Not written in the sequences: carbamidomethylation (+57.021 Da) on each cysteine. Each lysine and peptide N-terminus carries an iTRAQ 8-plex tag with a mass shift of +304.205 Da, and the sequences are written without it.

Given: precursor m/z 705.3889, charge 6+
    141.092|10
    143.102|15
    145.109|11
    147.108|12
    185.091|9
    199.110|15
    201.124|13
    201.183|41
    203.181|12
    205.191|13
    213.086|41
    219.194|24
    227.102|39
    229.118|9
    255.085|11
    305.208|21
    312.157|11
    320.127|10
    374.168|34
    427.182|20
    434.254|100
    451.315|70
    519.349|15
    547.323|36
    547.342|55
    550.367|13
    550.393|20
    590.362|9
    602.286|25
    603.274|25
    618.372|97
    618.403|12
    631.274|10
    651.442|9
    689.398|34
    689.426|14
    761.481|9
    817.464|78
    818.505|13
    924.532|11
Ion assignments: {"y1 +K": 451.315, "y2 +V": 550.393, "y3 +T": 651.442, "b1 +E": 434.254, "b2 +L": 547.342, "b3 +A": 618.372, "b4 +A": 689.426, "b5 +Q": 817.464, "a2": 519.349, "int(PD-CO)": 185.091, "int(PE-CO)": 199.110, "int(SL)": 201.124, "int(PD)": 213.086, "int(PE)": 227.102, "int(ID)": 229.118, "int(PDV)": 312.157, "int(PEF)": 374.168, "int(PDVD)": 427.182, "int(PEFID)": 602.286, "int(PDVDGF)": 631.274}
Best candidate: ELAAQPDVDGFLVGGASLKPEFIDIINSATVK (90%)
Mods: only the fixed ones
Calculated mass: 4226.3607 Da
Precursor error: -16.8 ppm
Matched intensity: 67%
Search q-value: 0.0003

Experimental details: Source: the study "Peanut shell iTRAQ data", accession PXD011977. Organism(s): Arachis hypogaea. Conditions of this sample: run type: fraction series; material: shell; extract: high-pH reversed-phase peptide fraction; itraq channels: mixed treatment conditions. The protein sample was treated with trypsin for digestion. Acquisition instrument: TripleTOF 5600.